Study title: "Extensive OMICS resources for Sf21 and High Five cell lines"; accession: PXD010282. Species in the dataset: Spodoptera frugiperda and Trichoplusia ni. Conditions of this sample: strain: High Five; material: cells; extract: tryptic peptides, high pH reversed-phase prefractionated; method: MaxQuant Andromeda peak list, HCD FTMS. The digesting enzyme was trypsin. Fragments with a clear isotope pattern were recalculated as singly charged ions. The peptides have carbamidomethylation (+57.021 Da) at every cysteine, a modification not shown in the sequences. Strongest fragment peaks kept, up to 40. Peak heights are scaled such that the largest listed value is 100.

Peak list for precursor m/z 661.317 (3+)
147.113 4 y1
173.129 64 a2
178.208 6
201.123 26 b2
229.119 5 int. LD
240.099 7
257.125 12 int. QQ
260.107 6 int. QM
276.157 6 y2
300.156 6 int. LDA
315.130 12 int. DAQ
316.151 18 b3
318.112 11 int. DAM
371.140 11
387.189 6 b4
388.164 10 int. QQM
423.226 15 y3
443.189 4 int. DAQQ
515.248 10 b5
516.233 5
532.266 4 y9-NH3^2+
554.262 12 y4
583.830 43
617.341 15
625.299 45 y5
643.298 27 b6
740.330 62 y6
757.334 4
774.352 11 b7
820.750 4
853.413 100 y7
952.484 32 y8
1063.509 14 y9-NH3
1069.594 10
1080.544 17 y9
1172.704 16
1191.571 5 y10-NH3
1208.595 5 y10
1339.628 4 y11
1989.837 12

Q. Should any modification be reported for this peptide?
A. No modification to report.

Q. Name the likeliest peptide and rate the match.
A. SLDAQQMQQVLDAMFEK (prob. 0.99)

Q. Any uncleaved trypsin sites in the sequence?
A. No missed cleavages.

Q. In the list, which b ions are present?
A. b2, b3, b4, b5, b6 and b7.

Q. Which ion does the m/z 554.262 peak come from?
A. m/z 554.262 is identified as y4, representing the last 4 residues (MFEK), charge 1+.